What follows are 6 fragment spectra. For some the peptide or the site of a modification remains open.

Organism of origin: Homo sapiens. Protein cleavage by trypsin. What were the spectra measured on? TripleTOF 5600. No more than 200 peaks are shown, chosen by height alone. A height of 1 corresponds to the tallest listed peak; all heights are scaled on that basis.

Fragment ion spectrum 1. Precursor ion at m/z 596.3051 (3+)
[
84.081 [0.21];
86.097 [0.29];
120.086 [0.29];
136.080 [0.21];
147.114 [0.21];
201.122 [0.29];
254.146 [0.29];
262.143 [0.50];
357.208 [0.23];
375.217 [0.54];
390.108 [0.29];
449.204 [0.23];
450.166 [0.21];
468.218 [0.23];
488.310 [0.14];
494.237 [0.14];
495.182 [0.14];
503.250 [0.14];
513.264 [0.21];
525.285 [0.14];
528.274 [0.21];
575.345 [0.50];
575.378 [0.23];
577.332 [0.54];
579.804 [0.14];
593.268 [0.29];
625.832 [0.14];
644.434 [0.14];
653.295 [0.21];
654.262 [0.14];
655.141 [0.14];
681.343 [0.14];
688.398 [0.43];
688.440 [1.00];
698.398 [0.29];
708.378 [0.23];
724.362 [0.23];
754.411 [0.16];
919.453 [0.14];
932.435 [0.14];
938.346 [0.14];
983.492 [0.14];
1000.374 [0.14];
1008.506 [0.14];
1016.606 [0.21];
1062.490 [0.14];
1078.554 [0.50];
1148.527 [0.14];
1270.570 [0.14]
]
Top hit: FSNISEGLSNYSIIDK [90%]
Formula: C79H123N19O28 | Monoisotopic mass: 1785.8785 Da | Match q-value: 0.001 | Source protein: Kit ligand (KITLG, P21583) | Taxon: Homo sapiens | Observed mass: 1785.893 Da
Assignments: 84.081 [imm. K-NH3] | 86.097 [imm. L/I] | 147.114 [y1] | 262.143 [y2] | 488.310 [y4] | 575.345 [y5]

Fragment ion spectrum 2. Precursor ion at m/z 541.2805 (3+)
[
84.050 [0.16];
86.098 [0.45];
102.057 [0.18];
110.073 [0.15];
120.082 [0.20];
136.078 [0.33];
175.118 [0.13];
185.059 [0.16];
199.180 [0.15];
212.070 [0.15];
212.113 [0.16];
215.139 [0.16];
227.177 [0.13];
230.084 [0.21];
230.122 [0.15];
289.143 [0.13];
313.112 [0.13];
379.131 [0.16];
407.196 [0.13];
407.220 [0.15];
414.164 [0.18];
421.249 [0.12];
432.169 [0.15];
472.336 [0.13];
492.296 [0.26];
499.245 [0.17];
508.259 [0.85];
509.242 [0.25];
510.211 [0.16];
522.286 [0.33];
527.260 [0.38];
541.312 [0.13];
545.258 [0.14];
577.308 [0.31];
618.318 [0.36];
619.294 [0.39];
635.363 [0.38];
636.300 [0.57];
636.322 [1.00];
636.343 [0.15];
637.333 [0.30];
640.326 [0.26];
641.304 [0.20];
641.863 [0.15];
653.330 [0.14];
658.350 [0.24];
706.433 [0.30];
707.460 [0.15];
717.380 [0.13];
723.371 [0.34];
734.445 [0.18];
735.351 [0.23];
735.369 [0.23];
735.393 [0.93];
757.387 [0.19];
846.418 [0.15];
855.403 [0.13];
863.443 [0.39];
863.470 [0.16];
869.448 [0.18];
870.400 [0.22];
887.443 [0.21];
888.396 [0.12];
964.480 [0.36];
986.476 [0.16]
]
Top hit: DNTTLLTQVQTTMR [99%]
Formula: C66H116N20O25S | Monoisotopic mass: 1620.8141 Da | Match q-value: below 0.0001 | Source protein: Dynactin subunit 2 (DCTN2, Q13561) | Taxon: Homo sapiens | Observed mass: 1620.820 Da
Assignments: 86.098 [imm. L/I] | 175.118 [y1] | 199.180 [int. LL-CO] | 212.070 [b2-H2O] | 215.139 [int. TL] | 227.177 [int. LL] | 313.112 [b3-H2O] | 414.164 [b4-H2O] | 432.169 [b4] | 508.259 [y4] | 545.258 [b5] | 619.294 [y5-NH3] | 636.322 [y5] | 640.326 [b6-H2O] | 641.304 [b6-NH3] | 658.350 [b6] | 717.380 [y6-H2O] | 735.393 [y6] | 846.418 [y7-NH3] | 863.443 [y7] | 869.448 [b8-H2O] | 887.443 [b8] | 964.480 [y8]

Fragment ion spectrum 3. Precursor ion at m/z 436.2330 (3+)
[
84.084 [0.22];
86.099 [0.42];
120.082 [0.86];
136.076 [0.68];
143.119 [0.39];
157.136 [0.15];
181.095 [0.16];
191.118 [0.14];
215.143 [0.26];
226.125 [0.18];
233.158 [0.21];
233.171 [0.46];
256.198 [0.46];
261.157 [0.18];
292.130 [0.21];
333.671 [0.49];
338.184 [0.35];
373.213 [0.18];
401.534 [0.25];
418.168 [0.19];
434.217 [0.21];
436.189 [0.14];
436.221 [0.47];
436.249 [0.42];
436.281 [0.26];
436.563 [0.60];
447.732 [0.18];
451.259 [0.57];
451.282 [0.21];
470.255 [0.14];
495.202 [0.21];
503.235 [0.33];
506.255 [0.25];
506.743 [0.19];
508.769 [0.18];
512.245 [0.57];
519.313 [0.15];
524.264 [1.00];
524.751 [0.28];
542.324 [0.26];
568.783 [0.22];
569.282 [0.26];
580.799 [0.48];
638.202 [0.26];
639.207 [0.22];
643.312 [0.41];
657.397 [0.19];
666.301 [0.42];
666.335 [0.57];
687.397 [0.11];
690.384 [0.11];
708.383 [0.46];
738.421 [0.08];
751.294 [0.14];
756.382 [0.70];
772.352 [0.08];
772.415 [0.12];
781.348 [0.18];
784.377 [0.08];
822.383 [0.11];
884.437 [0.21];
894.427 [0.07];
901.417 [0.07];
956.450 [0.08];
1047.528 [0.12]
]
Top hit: NGVTLGVDQYLK [40%]
Observed mass: 1305.677 Da
Assignments: 86.099 [imm. L/I] | 136.076 [imm. Y] | 333.671 [y5^2] | 666.335 [y5] | 756.382 [b8] | 884.437 [b9] | 1047.528 [b10]

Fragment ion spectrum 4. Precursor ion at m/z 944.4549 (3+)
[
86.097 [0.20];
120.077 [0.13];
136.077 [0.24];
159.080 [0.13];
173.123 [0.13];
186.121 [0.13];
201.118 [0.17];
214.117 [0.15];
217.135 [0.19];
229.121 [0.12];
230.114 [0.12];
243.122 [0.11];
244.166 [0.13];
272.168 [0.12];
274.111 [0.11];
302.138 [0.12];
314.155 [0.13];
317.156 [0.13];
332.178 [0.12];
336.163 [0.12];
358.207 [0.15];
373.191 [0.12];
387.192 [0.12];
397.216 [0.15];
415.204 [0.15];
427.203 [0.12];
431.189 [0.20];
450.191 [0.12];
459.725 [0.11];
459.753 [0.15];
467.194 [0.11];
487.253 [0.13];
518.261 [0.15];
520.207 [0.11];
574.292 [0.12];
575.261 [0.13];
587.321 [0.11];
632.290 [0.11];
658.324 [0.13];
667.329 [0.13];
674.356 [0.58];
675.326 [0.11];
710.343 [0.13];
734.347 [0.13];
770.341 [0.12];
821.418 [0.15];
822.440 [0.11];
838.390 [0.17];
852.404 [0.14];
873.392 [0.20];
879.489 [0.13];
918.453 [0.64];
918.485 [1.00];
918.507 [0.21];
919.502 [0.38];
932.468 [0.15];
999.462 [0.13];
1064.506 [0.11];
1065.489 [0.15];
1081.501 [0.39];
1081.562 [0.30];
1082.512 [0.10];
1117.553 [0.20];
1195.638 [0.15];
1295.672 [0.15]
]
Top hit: SLSTFMNAFTASDYTLYPFSTQNPK [90%]
Formula: C129H187N29O41S | Monoisotopic mass: 2830.3160 Da | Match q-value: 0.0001 | Source protein: Presequence protease, mitochondrial (PITRM1, Q5JRX3) | Taxon: Homo sapiens | Observed mass: 2830.343 Da
Assignments: 86.097 [imm. L/I] | 136.077 [imm. Y] | 244.166 [y2] | 358.207 [y3] | 431.189 [int. STQN] | 467.194 [int. STFM] | 518.261 [b5-H2O] | 587.321 [y5] | 674.356 [y6] | 821.418 [y7] | 852.404 [b8] | 918.453 [y8] | 999.462 [b9] | 1064.506 [y9-NH3] | 1295.672 [y11]

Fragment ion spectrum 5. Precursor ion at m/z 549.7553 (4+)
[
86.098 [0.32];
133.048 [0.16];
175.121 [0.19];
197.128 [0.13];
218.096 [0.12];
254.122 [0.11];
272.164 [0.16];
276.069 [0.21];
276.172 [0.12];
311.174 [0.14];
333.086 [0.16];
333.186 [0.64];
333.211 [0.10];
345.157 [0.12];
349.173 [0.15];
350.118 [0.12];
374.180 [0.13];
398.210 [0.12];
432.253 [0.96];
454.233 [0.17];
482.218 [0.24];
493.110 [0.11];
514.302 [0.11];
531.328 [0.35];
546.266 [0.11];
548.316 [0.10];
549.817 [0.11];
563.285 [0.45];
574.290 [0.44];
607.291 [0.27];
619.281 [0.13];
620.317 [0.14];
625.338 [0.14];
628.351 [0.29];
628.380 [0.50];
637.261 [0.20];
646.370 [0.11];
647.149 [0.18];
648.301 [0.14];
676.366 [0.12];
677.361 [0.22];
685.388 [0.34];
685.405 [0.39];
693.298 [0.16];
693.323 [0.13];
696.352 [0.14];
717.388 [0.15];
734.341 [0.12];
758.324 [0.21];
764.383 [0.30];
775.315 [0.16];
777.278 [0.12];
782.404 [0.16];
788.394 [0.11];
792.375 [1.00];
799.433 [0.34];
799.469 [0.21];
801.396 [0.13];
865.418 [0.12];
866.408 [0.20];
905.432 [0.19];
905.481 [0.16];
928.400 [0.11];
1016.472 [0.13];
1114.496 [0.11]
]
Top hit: NMVHPNVIC[Carbamidomethyl]DGC[Carbamidomethyl]NGPVVGTR [99%]
Formula: C89H146N30O29S3 | Monoisotopic mass: 2195.0034 Da | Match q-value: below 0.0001 | Source protein: Sequestosome-1 (SQSTM1, Q13501) | Taxon: Homo sapiens | Observed mass: 2194.992 Da
Assignments: 86.098 [imm. L/I] | 175.121 [y1] | 197.128 [int. PV] | 218.096 [a2] | 276.172 [y2] | 311.174 [int. PNV] | 333.086 [int. C[Carbamidomethyl]DG] | 333.186 [y3] | 345.157 [b3] | 432.253 [y4] | 482.218 [b4] | 514.302 [y5-NH3] | 531.328 [y5] | 619.281 [b11^2] | 628.380 [y6] | 685.405 [y7] | 693.323 [b6] | 782.404 [y8-NH3] | 792.375 [b7] | 799.433 [y8] | 905.481 [b8] | 1114.496 [y11-NH3]

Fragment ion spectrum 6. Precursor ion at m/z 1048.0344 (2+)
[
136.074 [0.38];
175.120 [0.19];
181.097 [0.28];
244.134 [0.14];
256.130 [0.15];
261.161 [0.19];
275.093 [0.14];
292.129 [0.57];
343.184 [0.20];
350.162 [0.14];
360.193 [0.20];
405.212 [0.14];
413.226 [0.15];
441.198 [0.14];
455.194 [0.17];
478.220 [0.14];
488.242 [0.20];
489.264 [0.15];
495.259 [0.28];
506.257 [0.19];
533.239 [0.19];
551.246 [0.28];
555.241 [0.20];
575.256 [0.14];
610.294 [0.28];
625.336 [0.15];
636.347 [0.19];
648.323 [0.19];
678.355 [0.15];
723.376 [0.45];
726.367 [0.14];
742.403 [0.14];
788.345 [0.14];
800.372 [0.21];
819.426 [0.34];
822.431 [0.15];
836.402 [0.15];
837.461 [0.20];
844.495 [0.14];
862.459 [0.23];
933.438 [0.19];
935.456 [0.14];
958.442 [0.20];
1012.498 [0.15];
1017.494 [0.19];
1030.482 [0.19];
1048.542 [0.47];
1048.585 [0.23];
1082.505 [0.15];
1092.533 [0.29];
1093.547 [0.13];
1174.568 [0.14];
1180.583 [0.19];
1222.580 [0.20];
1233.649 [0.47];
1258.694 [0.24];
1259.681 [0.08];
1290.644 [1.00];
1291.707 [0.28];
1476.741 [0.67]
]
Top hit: YQLTLWGPEGNILDYANK [99%]
Formula: C97H143N23O29 | Monoisotopic mass: 2094.0422 Da | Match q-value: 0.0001 | Source protein: Alpha-N-acetylglucosaminidase (NAGLU, P54802) | Taxon: Homo sapiens | Observed mass: 2094.054 Da
Assignments: 136.074 [imm. Y] | 244.134 [y2-NH3] | 261.161 [y2] | 292.129 [b2] | 405.212 [b3] | 488.242 [b4-H2O] | 495.259 [y4] | 506.257 [b4] | 610.294 [y5] | 723.376 [y6] | 819.426 [y7-NH3] | 862.459 [b7] | 1290.644 [y12] | 1476.741 [y13]